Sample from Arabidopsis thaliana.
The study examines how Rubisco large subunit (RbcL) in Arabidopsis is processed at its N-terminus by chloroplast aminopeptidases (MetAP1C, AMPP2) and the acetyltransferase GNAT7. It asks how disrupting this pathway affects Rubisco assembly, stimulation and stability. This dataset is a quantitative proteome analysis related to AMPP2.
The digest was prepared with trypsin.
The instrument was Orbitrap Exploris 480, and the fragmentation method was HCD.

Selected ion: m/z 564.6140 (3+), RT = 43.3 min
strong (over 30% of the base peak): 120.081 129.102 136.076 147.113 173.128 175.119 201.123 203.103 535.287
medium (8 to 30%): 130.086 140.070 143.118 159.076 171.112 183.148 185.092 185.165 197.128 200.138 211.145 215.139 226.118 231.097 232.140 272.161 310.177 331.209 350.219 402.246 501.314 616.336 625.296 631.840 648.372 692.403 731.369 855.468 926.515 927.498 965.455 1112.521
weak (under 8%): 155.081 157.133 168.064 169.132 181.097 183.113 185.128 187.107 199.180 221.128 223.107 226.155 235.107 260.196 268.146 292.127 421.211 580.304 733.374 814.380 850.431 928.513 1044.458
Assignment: TELVHFDSDLPQYK
How sure: near certain, 99%
Lower-ranked matches: -
Modified residues: none
Molecular formula: C77H114N18O25
Calculated mass: 1690.8203 Da
Precursor error: -0.0 ppm
Explained intensity: 49%
Bond coverage: 9 of 13
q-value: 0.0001
Measured neutral mass: 1690.820 Da
Peak identities:
- 120.08: immonium F
- 129.10: y1-H2O
- 130.09: y1-NH3
- 136.08: immonium Y
- 147.11: y1
- 203.10: a2
- 231.10: b2
- 268.15: y4++
- 310.18: y2
- 350.22: internal LVH
- 421.21: y3-NH3
- 535.29: y4
- 580.30: b5
- 625.30: y10++
- 648.37: y5
- 731.37: y12++
- 850.43: y7
- 965.46: y8
- 1044.46: b9
- 1112.52: y9